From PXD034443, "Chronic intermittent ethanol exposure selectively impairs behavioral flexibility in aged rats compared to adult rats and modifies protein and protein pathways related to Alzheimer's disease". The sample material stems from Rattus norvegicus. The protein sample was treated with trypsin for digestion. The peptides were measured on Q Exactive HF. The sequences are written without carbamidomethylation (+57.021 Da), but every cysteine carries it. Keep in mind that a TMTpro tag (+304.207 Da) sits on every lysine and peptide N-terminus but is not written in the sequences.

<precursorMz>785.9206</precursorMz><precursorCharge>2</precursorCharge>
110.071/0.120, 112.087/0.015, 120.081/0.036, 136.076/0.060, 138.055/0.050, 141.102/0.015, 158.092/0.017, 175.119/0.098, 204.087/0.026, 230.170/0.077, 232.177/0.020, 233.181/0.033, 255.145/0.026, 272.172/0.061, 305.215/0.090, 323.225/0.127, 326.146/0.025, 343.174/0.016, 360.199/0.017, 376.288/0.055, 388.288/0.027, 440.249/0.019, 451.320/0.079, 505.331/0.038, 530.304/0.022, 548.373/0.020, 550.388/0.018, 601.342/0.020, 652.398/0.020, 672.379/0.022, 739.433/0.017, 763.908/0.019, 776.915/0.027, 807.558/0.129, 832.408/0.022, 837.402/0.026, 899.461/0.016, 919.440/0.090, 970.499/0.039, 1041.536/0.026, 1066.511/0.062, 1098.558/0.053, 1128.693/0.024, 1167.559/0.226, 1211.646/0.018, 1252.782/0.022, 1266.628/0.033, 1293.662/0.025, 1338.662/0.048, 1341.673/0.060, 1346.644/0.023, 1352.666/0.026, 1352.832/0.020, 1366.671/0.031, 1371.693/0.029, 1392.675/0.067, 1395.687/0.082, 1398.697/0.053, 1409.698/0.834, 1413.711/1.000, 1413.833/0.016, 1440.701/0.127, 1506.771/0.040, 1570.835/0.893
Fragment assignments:
175.119	y_1
360.199	y_3
530.304	y_5
601.342	y_6
672.379	y_7
832.408	y_8
919.440	y_9
1066.511	y_10
1167.559	y_11
505.331	b_2
652.398	b_3
739.433	b_4
899.461	b_5
970.499	b_6
1041.536	b_7
1098.558	b_8
1211.646	b_9
158.092	y_1-NH3
343.174	y_3-NH3
376.288	a_1
776.915	precursor-H2O 2+
1570.835	precursor
112.087	imm(R-NH3)
120.081	imm(F)
305.215	whole tag
Interpretation: VTFSCAAGLGQR 99%
Mods: only the fixed ones
Molecular formula: C61[13C]7H112N18[15N]2O20S
Theoretical neutral mass: 1569.8258 Da
Mass error: +0.5 ppm
Intensity explained: 36%
Bonds covered: 10 of 11
Precursor neutral mass: 1569.827 Da
Order taken from the database: G10-Q11